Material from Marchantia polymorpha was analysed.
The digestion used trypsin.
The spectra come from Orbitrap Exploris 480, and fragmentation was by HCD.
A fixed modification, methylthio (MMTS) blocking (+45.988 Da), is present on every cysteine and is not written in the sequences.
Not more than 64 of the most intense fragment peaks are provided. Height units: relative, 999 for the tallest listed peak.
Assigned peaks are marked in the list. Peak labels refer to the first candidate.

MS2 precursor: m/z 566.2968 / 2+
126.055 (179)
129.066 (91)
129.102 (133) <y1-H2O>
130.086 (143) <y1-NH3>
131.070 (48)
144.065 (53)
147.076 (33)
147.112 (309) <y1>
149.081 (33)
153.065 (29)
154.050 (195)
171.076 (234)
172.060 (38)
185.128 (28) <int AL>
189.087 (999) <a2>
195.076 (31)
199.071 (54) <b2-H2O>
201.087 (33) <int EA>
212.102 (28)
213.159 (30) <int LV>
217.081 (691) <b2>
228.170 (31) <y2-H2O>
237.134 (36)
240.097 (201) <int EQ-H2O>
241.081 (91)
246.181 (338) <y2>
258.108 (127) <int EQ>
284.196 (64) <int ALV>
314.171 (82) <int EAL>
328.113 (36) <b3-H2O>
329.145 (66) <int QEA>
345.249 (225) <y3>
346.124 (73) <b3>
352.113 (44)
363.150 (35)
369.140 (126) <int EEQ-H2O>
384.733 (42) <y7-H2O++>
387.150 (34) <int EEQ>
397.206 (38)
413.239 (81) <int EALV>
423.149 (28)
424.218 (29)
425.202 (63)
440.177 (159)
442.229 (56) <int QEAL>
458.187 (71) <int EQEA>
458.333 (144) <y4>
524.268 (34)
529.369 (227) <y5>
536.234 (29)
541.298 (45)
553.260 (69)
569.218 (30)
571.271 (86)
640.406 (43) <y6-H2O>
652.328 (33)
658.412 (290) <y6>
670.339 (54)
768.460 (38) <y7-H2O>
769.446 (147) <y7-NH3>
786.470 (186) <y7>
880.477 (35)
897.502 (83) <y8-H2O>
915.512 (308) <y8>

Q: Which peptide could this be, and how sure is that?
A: SEEQEALVVK
Confidence: 0.99
Other contenders: none

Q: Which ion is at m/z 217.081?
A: The peak at m/z 217.081 comes from b2, that is, the first 2 residues (SE), charge 1+.

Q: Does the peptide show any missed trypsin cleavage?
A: No site was missed.

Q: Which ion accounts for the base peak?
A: That peak, m/z 189.087, is a2: the first 2 residues (SE), charge 1+, minus CO.

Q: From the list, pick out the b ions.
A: b2 and b3.